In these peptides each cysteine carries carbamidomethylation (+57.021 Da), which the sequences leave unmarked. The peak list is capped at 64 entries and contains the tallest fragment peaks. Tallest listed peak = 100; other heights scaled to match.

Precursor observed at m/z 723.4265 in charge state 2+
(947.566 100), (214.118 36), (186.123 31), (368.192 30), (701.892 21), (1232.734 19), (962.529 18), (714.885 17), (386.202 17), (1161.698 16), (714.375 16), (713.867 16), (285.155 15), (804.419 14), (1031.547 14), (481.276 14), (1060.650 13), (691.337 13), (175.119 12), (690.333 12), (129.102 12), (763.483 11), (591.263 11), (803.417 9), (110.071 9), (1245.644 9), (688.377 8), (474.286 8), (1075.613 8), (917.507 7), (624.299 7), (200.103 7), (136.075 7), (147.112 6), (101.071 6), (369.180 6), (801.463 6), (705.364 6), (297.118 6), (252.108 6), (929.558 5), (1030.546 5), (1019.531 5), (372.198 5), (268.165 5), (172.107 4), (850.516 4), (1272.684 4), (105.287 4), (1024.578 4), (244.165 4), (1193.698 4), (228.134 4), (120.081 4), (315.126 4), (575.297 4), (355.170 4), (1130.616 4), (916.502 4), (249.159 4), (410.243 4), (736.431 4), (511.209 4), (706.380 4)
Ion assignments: y1 +K 147.112, y7 763.483, y8 +S 850.516, y9 +P 947.566, y9 2+ 474.286, y10 +L 1060.650, y11 +T 1161.698, y12 +A 1232.734, b2 +NV 214.118, b3 +A 285.155, b4 +T 386.202, y1-H2O 129.102, y9-H2O 929.558, b4-H2O 368.192, b4-NH3 369.180, b5-H2O 481.276, a2 186.123, internal-PSPVGH 575.297, immonium H 110.071
Candidate: NVATLPSPVGHILK [0.99]
Mods: none; Chemical formula: C66H112N18O18; Matched intensity: 51%; Cleavages seen: 7 of 13; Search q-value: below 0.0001; Stretches of unproven order: N1-V2, P8-L13
Probable co-eluting peptide: QADVNLLVANACR/2 at m/z 722.37, with y1 175.119, b2 200.103, y5 591.263, y6 690.333, y7 803.417, y8 916.502, y9 1030.546

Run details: Proteins were digested with trypsin. Spectra were recorded on Orbitrap Exploris 480 using HCD fragmentation.